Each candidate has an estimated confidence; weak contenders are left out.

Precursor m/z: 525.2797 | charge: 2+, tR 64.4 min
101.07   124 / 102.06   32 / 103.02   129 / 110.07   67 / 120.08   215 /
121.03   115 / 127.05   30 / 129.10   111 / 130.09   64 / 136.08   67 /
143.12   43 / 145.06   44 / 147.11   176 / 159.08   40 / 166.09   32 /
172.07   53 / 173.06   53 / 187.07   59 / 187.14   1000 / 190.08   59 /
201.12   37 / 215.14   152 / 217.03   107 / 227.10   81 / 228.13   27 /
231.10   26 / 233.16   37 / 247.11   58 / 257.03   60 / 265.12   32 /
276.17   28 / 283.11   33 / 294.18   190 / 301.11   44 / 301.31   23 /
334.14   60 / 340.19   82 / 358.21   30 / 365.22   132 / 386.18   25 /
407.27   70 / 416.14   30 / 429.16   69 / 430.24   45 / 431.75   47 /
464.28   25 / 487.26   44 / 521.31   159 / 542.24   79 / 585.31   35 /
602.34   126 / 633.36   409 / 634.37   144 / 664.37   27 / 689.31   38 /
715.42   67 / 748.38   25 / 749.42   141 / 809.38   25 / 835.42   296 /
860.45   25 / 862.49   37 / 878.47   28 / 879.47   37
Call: TLSDPELFK (99%)
Precursor mass error: +0.7 ppm
Protein match: Aspartate aminotransferase, cytoplasmic (Got1, P05201)
Taxon: Mus musculus
Order not fixed by the main ion series: T1-L2, P5-E6
Matched peaks: 102.06 = immonium E, 120.08 = immonium F, 129.10 = y1-H2O, 130.09 = y1-NH3, 147.11 = y1, 187.14 = a2, 201.12 = internal LS, 215.14 = b2, 227.10 = internal PE, 276.17 = y2-H2O, 294.18 = y2, 340.19 = internal PEL, 407.27 = y3, 429.16 = internal SDPE, 487.26 = internal PELF, 633.36 = y5, 748.38 = y6, 835.42 = y7

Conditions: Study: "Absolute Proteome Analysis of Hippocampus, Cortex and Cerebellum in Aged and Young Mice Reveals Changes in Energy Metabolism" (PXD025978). Sample organism: Mus musculus. Sample details: strain: C57BL/10J; extract: SDS lysate, MED FASP LysC and trypsin digest. Digestion protease: trypsin. The spectra come from Q Exactive HF, and fragmentation was by HCD.